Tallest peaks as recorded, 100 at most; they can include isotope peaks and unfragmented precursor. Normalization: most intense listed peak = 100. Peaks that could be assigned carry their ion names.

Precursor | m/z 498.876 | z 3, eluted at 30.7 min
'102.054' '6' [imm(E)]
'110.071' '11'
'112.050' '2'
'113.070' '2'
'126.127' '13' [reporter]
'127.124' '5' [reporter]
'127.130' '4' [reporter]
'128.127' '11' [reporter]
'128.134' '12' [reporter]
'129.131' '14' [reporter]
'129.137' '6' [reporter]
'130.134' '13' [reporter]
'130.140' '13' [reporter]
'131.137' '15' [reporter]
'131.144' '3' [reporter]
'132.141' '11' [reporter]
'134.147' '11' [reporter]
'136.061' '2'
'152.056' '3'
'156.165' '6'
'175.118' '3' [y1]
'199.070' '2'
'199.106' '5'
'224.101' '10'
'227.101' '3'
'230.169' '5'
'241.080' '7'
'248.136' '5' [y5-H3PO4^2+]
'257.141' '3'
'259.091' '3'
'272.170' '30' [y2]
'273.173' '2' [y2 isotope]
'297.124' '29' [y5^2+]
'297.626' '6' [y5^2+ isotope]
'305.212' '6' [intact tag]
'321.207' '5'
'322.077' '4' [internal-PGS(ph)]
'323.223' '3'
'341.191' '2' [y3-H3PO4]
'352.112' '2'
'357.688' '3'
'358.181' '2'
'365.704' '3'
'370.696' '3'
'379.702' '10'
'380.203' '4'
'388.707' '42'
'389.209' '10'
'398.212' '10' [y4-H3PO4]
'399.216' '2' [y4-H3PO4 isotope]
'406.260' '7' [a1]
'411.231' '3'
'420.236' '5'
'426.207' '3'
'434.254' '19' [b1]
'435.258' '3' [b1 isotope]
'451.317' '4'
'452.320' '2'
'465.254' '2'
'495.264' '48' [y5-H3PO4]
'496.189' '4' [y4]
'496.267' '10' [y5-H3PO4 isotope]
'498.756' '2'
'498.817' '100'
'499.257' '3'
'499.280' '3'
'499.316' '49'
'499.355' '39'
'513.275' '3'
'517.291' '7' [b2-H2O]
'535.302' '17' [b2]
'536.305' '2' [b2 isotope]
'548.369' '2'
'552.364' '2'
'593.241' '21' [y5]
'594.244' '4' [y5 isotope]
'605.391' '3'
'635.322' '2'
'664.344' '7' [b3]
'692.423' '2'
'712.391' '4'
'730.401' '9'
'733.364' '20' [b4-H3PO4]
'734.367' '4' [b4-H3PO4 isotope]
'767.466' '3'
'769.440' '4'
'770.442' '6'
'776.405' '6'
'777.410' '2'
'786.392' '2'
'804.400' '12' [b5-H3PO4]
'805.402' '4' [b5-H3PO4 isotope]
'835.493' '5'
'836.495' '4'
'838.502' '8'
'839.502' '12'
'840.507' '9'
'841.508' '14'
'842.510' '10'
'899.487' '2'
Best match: (tmtpro)-ETES(ph)APGS(ph)PR [0.99]
Elemental formula: C49[13C]7H94N14[15N]2O27P2
Theoretical neutral mass: 1493.6125 Da
Intensity explained: 47%
Order taken from the database: S4-A5, G7-S8

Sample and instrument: Recorded for this sample: fraction: 1. The digest was prepared with trypsin. Fragment ions were generated by HCD.